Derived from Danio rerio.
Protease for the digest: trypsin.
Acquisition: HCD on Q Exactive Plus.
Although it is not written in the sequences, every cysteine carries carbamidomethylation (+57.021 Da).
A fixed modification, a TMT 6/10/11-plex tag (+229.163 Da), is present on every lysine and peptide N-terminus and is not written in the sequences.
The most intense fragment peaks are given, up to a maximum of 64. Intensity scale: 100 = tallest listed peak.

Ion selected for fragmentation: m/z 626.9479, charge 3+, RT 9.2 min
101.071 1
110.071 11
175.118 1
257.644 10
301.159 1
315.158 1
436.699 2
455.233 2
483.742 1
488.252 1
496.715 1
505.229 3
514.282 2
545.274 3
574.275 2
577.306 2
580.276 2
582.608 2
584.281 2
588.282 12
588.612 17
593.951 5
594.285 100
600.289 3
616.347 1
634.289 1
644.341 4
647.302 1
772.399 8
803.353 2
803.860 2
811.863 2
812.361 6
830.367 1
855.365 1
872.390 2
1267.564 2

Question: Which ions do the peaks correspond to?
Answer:
mz,ion
594.285,p-H3PO4 3+
110.071,imm(H)
257.644,y5-H3PO4 2+
772.399,b5
644.341,b4
505.229,y10-H3PO4 2+
545.274,b3
1267.564,b10
436.699,y9-H3PO4 2+
872.390,y9-H3PO4
514.282,y5-H3PO4
455.233,b6 2+
175.118,y1
301.159,y3-H3PO4
483.742,b7 2+
315.158,y6-H3PO4 2+
647.302,y13-H3PO4 2+
616.347,a4
488.252,b2
101.071,imm(Q)
634.289,b10 2+

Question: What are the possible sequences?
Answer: EEGVQHGGEDGRGS[+79.9663]R (confidence 99%)

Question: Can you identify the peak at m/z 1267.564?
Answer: At m/z 1267.564: b10, corresponding to the first 10 residues (EEGVQHGGED), charge 1+.